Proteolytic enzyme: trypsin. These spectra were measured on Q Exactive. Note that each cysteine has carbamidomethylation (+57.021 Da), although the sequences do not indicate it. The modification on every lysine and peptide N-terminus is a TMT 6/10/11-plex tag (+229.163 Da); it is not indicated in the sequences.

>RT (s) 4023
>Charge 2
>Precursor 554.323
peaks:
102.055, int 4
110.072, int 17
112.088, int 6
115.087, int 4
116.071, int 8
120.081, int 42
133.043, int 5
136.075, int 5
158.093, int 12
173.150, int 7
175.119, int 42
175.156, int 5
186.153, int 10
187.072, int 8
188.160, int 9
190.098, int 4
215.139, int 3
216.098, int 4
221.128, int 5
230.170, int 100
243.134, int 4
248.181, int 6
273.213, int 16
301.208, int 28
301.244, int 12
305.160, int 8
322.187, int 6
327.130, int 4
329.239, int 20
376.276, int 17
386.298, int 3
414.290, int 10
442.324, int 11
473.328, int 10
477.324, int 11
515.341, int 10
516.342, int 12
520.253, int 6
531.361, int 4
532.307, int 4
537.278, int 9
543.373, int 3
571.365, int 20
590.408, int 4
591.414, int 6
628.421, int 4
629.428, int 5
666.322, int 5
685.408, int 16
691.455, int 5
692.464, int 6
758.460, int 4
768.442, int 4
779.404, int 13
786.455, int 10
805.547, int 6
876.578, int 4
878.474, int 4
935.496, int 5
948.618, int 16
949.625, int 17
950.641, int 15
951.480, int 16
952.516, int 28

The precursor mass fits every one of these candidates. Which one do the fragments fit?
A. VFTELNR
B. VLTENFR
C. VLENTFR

Select C (VLENTFR). b and y ions matched: 3 for A, 8 for B and 10 for C.

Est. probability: 99%
Identified fragments: 230.170 [whole tag], 120.081 [imm(F)], 175.119 [y1], 329.239 [b1], 571.365 [b3], 685.408 [b4], 779.404 [y6], 158.093 [y1-NH3], 301.244 [a1], 442.324 [b2], 786.455 [b5], 537.278 [y4], 305.160 [y2-NH3], 112.088 [imm(R-NH3)], 322.187 [y2], 520.253 [y4-NH3], 666.322 [y5], 768.442 [b5-H2O], 102.055 [imm(E)], 758.460 [a5], 543.373 [a3]